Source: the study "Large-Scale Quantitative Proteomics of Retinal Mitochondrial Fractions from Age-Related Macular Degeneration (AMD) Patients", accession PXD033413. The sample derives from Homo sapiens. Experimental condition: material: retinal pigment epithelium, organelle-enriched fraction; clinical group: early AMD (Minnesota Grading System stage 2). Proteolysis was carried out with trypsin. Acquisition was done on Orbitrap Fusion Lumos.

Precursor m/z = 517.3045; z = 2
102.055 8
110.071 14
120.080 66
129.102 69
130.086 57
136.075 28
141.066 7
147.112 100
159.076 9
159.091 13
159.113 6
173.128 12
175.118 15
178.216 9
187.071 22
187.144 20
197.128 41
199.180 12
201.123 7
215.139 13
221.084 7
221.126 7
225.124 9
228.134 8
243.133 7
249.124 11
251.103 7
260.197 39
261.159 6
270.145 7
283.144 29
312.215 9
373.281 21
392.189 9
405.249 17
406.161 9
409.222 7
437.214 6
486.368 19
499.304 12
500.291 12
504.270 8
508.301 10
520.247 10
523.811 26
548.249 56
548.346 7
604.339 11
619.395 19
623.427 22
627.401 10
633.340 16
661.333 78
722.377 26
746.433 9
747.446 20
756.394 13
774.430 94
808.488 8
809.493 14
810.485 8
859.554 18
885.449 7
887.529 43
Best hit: (pyro)-QIGEHLLLK (99%)
Mods: cyclisation to pyroglutamate on the N-terminus; Chemical formula: C48H80N12O13; Calculated monoisotopic mass: 1032.5968 Da; Cleavages seen: 6 of 8; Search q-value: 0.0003; From protein: Mitochondrial outer membrane protein SLC25A46 (SLC25A46, Q96AG3); Location: 198-206; Protein's organism: Homo sapiens; Neutral mass: 1032.594 Da; Residues whose order the peaks leave open: Q1-I2, G3-E4
Fragment ions:
* 102.055 = imm(E)
* 110.071 = imm(H)
* 129.102 = y1-H2O
* 130.086 = y1-NH3
* 147.112 = y1
* 197.128 = a2
* 225.124 = b2
* 260.197 = y2
* 312.215 = y5^2
* 373.281 = y3
* 405.249 = y7^2
* 437.214 = internal IGEH
* 486.368 = y4
* 508.301 = p-H2O^2
* 548.249 = b5
* 623.427 = y5
* 633.340 = a6
* 661.333 = b6
* 809.493 = y7